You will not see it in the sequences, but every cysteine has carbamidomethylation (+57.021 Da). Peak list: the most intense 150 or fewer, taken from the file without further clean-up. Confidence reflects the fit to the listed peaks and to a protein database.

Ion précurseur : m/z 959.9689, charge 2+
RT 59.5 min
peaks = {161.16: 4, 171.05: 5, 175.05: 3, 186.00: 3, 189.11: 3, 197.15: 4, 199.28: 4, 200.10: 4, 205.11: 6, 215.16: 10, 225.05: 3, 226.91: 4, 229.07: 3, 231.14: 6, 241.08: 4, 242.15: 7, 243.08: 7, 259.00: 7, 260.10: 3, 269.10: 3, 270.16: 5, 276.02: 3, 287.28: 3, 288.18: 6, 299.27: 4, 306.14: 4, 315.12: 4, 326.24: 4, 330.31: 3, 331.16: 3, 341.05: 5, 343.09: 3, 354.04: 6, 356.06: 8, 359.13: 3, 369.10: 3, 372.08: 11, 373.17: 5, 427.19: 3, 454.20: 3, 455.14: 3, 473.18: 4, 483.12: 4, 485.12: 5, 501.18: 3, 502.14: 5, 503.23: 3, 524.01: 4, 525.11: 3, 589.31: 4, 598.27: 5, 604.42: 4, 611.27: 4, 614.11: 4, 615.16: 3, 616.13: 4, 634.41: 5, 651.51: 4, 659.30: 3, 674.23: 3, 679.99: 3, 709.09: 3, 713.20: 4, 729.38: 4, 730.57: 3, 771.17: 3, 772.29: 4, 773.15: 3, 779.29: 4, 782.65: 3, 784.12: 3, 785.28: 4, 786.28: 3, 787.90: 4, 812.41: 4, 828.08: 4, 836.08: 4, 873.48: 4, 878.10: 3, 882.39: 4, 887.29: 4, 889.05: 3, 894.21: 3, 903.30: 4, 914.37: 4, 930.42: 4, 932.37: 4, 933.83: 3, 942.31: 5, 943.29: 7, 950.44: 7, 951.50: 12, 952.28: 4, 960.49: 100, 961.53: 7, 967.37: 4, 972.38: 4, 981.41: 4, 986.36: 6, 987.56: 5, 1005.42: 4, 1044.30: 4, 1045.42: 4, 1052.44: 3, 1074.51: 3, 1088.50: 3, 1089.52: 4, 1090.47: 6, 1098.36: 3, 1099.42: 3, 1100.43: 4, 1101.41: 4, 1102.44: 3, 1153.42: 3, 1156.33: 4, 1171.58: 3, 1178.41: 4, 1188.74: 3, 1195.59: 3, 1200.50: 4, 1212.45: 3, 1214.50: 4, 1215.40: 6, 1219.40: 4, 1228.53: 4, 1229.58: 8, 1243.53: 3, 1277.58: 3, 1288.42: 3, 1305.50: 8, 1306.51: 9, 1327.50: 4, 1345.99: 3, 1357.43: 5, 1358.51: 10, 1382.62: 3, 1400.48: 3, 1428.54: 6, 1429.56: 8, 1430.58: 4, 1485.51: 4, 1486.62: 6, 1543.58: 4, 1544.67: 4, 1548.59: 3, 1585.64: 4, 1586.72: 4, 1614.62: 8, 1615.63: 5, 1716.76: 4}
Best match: ELEEISERLEEAGGATSV
Reliability: 0.99
Close rivals: none
Modifications: none; Elemental formula: C79H131N21O34; Calculated monoisotopic mass: 1917.9167 Da; Mass error: +3.4 ppm; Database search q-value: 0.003; Observed mass: 1917.923 Da; Cleavage: one end was not made by the enzyme
Interpreted peaks:
b(3) 372.08
a(2) 215.16
y(13) 1305.50
b(2) 243.08
y(2) 205.11
b(8) 986.36
b(3)-H2O 354.04
b(12) 1428.54
y(3) 306.14
b(4)-H2O 483.12
b(10) 1228.53
y(11) 1089.52
b(5) 614.11
b(2)-H2O 225.05
b(9) 1099.42
b(4) 501.18
y(4)-H2O 359.13
y(8)-NH3 674.23

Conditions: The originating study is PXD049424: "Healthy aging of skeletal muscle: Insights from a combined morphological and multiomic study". The sample is from Homo sapiens. Experimental condition: material: skeletal muscle biopsy; clinical group: healthy (no neuromuscular disorder); extract: whole tissue protein lysate, tryptic digest. Proteolysis: trypsin. Acquired on Orbitrap Fusion Lumos with HCD. Fragments were measured at unit resolution, so match them within 0.5 m/z.